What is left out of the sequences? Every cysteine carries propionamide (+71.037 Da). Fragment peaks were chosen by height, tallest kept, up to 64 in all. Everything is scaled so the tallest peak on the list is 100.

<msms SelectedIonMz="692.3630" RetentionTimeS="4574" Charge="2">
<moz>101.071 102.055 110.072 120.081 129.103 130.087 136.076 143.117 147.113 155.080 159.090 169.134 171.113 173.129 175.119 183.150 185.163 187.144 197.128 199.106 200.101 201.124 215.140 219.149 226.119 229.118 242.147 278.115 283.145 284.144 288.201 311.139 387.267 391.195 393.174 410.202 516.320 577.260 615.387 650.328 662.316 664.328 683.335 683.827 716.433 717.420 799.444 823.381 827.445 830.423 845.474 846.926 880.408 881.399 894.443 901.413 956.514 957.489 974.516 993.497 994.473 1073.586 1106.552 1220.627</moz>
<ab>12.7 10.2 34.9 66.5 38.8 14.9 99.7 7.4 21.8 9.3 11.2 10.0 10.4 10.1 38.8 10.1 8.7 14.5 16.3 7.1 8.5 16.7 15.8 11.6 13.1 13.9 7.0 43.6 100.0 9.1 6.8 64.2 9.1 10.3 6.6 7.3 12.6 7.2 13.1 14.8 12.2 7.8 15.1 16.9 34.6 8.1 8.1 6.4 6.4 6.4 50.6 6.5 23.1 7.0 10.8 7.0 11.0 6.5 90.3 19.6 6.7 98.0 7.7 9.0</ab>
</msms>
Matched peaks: 102.055: Imm-E, 120.081: Imm-F, 136.076: Imm-Y, 173.129: int(TV-CO), 175.119: y1+, 201.124: int(TV), 229.118: int(VE), 283.145: a2+, 288.201: y2+, 311.139: b2+, 387.267: y3+, 410.202: b3+, 516.320: y4+, 615.387: y5+, 716.433: y6+, 845.474: y7+, 956.514: y8-H2O+, 957.489: y8-NH3+, 974.516: y8+, 1073.586: y9+
Best candidate: YFVEETVEVIR
Estimated probability: 99%
Chemical formula: C64H98N14O20; Calculated mass: 1382.7082 Da; Backbone bonds with an ion: 9 of 10; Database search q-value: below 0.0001; Source protein: Bromodomain adjacent to zinc finger domain protein 1A (BAZ1A, Q9NRL2); Protein's organism: Homo sapiens; Precursor neutral mass: 1382.711 Da

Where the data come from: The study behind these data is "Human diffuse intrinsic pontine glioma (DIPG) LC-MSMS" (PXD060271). The sample was prepared from Homo sapiens. Protease for the digest: trypsin. These are HCD spectra acquired on Q Exactive HF.